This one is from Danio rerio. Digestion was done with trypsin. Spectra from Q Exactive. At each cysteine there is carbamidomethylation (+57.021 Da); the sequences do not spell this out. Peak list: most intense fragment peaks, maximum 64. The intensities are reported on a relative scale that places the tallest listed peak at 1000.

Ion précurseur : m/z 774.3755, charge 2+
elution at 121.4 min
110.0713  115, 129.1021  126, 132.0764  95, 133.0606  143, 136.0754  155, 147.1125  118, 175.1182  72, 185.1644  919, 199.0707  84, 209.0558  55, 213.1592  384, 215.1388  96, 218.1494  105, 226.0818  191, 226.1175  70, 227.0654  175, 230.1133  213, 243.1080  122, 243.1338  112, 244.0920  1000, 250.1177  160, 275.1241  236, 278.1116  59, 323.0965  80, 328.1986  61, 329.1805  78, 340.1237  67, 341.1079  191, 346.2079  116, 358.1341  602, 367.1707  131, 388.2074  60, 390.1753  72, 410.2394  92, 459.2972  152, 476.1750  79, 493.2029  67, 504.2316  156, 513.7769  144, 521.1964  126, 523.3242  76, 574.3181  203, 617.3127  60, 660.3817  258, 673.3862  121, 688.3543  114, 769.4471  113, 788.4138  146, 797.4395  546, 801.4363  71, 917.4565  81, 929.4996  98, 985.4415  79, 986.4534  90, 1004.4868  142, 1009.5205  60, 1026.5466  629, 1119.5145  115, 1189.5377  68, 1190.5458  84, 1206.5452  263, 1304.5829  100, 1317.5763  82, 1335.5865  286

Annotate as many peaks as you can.
y_1-H2O = 129.1021, y_1 = 147.1125, a_2 = 185.1644, b_2 = 213.1592, y_2 = 218.1494, y_3-H2O = 328.1986, y_3-NH3 = 329.1805, y_3 = 346.2079, y_5 = 574.3181, y_6 = 673.3862, y_7 = 788.4138, y_8 = 917.4565, y_9 = 1004.4868, y_10 = 1119.5145, y_11 = 1206.5452, y_12-H2O = 1317.5763, y_12 = 1335.5865

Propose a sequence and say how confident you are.
VIESDSEDVDLQAK 99%

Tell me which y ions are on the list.
y1, y2, y3, y5, y6, y7, y8, y9, y10, y11 and y12.